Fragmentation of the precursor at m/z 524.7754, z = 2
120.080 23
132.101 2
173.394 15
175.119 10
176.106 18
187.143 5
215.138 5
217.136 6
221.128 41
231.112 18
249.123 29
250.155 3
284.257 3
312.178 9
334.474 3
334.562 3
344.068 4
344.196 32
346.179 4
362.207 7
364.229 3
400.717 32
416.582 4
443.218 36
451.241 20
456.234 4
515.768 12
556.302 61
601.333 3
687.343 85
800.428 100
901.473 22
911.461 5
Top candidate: FTLMLMHR, firm
Elemental formula: C47H77N13O10S2 | Error: +0.4 ppm | Explained intensity: 88% | Backbone bonds with an ion: 7 of 7 | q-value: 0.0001 | Protein: Esterase EstB (estB, A0A0D8FW47) | Species: Ferrimicrobium acidiphilum | Order taken from the database: none
Fragment assignments: 175.119 (y1), 312.178 (y2), 443.218 (y3), 556.302 (y4), 687.343 (y5), 800.428 (y6), 400.717 (y6++), 901.473 (y7), 451.241 (y7++), 249.123 (b2), 362.207 (b3), 231.112 (b2-H2O), 344.196 (b3-H2O), 221.128 (a2), 515.768 (precursor-H2O++), 187.143 (int. TL-CO), 215.138 (int. TL), 346.179 (int. TLM), 120.080 (F immonium)

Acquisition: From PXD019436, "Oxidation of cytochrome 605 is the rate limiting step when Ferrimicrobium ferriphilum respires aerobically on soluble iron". The sample under study is from Ferrimicrobium acidiphilum DSM 19497. Sample conditions: run type: fraction series; strain: DSM 19497; material: cells; fraction: basic reverse phase fraction 05. Cleavage enzyme: trypsin. Fragmentation by HCD; spectra measured on Orbitrap Fusion.